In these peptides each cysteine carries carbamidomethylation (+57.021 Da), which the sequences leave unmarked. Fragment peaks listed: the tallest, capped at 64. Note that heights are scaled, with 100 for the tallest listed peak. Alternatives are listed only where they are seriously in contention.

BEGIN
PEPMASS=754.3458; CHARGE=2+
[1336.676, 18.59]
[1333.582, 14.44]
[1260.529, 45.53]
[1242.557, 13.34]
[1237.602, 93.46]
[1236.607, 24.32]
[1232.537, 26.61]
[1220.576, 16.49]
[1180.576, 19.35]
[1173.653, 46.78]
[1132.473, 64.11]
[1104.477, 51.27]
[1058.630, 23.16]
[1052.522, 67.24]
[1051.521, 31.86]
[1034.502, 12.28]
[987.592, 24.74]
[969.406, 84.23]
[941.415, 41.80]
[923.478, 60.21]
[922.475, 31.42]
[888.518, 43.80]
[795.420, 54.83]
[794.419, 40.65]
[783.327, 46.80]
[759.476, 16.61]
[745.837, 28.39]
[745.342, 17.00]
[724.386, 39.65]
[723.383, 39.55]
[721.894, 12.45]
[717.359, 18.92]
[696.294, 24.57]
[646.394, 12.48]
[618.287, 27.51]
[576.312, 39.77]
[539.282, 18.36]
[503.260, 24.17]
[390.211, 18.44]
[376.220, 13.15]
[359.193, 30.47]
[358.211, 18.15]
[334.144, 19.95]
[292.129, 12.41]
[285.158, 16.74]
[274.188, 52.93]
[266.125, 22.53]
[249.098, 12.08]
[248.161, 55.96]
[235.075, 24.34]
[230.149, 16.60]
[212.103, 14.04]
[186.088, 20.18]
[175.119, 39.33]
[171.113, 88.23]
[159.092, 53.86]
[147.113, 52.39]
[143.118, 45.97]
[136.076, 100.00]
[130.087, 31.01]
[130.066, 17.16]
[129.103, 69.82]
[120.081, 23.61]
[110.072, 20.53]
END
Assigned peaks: nothing assigned
Putative peptide: no reliable match

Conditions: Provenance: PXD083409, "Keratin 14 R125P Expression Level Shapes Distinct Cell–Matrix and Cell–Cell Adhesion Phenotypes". Sample: Homo sapiens. Sample conditions: material: integrin adhesion complexes from keratinocytes; time: 72 h culture; extract: DTBP-crosslinked integrin adhesion complex isolation, in-gel trypsin digestion. Enzyme: trypsin. Acquisition was done on Q Exactive HF.